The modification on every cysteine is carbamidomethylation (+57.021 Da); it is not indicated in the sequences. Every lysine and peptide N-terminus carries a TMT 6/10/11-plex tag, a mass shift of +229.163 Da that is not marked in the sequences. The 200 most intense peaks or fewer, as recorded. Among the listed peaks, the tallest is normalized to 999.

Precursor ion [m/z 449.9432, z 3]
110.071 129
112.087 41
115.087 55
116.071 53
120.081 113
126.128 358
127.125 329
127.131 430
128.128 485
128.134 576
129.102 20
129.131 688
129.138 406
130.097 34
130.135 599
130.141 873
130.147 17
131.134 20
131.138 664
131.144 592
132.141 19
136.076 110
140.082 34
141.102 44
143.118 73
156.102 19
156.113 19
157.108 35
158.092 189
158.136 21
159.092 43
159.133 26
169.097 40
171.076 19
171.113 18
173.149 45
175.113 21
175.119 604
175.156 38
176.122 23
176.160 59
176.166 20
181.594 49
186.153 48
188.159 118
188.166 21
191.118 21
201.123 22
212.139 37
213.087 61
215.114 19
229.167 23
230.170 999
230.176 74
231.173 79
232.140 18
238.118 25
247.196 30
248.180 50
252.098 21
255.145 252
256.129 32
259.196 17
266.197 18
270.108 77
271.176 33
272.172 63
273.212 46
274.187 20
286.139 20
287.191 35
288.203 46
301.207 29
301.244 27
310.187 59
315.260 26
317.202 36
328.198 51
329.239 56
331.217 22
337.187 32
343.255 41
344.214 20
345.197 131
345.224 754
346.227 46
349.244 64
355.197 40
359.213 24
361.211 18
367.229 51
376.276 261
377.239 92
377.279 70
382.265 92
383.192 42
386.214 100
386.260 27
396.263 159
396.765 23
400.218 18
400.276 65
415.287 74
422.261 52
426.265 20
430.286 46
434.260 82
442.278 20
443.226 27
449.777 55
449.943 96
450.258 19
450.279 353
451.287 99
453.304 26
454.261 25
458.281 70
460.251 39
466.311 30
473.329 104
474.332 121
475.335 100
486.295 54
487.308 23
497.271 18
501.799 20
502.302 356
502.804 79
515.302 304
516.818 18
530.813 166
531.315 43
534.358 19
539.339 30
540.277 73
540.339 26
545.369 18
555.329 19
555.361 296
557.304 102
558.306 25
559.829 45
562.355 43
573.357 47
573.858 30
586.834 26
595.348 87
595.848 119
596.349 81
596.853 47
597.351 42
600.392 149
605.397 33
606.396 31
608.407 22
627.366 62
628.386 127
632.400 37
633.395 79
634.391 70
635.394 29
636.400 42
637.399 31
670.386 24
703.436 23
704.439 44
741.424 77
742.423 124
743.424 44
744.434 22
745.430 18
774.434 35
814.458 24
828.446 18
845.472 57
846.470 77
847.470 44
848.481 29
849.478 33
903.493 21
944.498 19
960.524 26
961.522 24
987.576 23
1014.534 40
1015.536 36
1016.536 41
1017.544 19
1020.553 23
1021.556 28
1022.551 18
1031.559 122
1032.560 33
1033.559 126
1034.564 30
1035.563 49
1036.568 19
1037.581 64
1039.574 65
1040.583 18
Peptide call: FGKPDGLR
Assignment confidence: 0.99
Elemental formula: C56[13C]8H104N14[15N]2O15; Error: +0.1 ppm; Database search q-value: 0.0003; Protein match: Palmitoyltransferase (ZDHHC5, A0A287AR08); Measured neutral mass: 1346.808 Da; Order taken from the database: none
Annotation:
112.087	imm. R-NH3
120.081	imm. F
126.128	reporter
127.125	reporter
127.131	reporter
128.128	reporter
128.134	reporter
129.131	reporter
129.138	reporter
130.135	reporter
130.141	reporter
130.147	reporter
131.134	reporter
131.138	reporter
131.144	reporter
132.141	reporter 13C
157.108	y1-H2O
158.092	y1-NH3
175.119	y1
176.122	y1 13C
230.170	intact tag
231.173	intact tag 13C
270.108	int PDG
271.176	y2-NH3
286.139	int DGL
288.203	y2
328.198	y3-NH3
345.224	y3
346.227	y3 13C
349.244	a1
377.239	b1
383.192	int PDGL
396.263	b3²⁺
396.765	b3²⁺ 13C
434.260	b2
443.226	y4-NH3
449.943	precursor³⁺
460.251	y4
486.295	y7²⁺
502.302	b5²⁺
502.804	b5²⁺ 13C
530.813	b6²⁺
531.315	b6²⁺ 13C
540.277	y5-NH3
557.304	y5
558.306	y5 13C
627.366	int GKPD

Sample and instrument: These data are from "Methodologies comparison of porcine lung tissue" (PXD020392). Derived from Sus scrofa domesticus. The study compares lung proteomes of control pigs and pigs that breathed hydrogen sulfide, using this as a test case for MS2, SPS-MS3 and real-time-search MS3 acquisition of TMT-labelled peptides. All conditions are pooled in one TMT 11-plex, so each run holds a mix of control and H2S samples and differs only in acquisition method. Lung proteins extracted by boiling in SDS/NP-40 lysis buffer, BCA and in-gel quantitation, TMT 11-plex labelling, peptide fractionation, Orbitrap LC-MS with MS2, SPS-MS3 or RTS-MS3 acquisition. Conditions of this sample: material: lung tissue; tmt mix: control and hydrogen sulfide inhalation lung samples; fraction: fraction 4. Digestion protease: trypsin. Fragment spectra were generated by HCD and measured on Orbitrap Fusion Lumos.